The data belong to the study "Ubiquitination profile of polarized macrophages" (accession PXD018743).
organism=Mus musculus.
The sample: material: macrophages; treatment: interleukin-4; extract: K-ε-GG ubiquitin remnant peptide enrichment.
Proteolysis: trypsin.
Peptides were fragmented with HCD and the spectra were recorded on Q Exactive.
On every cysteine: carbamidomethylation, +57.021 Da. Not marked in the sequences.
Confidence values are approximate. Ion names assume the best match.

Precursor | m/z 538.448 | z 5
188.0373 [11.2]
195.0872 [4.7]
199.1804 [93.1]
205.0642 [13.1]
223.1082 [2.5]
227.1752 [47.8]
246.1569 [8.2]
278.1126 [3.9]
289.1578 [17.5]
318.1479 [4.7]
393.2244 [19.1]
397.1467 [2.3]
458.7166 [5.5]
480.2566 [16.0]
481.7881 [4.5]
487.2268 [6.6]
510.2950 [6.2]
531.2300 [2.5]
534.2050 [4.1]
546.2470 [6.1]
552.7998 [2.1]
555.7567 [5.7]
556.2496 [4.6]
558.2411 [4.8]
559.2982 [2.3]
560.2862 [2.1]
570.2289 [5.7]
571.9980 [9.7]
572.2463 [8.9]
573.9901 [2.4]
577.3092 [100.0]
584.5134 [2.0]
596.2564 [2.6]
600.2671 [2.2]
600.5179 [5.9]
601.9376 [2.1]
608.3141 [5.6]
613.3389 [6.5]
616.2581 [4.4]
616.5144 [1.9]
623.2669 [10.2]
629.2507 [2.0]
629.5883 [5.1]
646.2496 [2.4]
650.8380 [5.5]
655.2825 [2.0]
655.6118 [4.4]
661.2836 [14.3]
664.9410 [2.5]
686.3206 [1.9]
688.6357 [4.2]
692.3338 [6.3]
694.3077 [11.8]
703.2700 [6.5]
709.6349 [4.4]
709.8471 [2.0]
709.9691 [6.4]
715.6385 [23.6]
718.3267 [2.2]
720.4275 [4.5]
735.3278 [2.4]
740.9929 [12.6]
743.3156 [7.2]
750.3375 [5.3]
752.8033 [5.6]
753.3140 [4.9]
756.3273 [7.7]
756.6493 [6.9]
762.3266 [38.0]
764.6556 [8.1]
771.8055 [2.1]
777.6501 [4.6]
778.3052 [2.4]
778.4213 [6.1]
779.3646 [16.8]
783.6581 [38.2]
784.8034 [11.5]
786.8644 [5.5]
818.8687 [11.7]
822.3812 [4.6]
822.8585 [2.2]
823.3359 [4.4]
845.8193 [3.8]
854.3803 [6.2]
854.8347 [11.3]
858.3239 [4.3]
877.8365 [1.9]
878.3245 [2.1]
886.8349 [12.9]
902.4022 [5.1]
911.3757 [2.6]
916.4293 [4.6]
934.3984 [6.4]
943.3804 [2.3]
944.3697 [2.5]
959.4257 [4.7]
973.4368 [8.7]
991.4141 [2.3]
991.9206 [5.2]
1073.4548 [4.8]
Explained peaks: 195.0872: internal-HG, 199.1804: a2, 205.0642: internal-GM[Oxidation], 227.1752: b2, 246.1569: y2, 278.1126: internal-YN, 289.1578: y5²⁺, 318.1479: internal-IGM[Oxidation], 393.2244: y3, 397.1467: internal-GHSD, 458.7166: y8²⁺, 480.2566: y4, 487.2268: y9²⁺, 546.2470: y14³⁺, 555.7567: y10²⁺, 559.2982: y5-H2O, 560.2862: y5-NH3, 577.3092: y5, 623.2669: y16³⁺, 661.2836: y17³⁺, 692.3338: y6, 715.6385: y18³⁺, 750.3375: y13²⁺, 764.6556: y19³⁺, 779.3646: y7, 783.6581: y20³⁺, 786.8644: y14-CH4SO²⁺, 818.8687: y14²⁺, 822.3812: y15-CH4SO²⁺, 854.3803: y15²⁺, 902.4022: y16-CH4SO²⁺, 916.4293: y8, 934.3984: y16²⁺, 959.4257: y17-CH4SO²⁺, 991.4141: y17²⁺, 991.9206: y17²⁺+i
Top hit: ILIGM[Oxidation]YNCAHEM[Oxidation]LHGHSDPSFAR - confident, 99%
Modified residues: oxidation on M5 and oxidation on M12
Calculated monoisotopic mass: 2687.2043 Da
Intensity explained: 61%
Cleavages seen: 18 of 22
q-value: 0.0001
Protein's organism: Mus musculus
Measured neutral mass: 2687.204 Da
Order taken from the database: E11-L13, A22-R23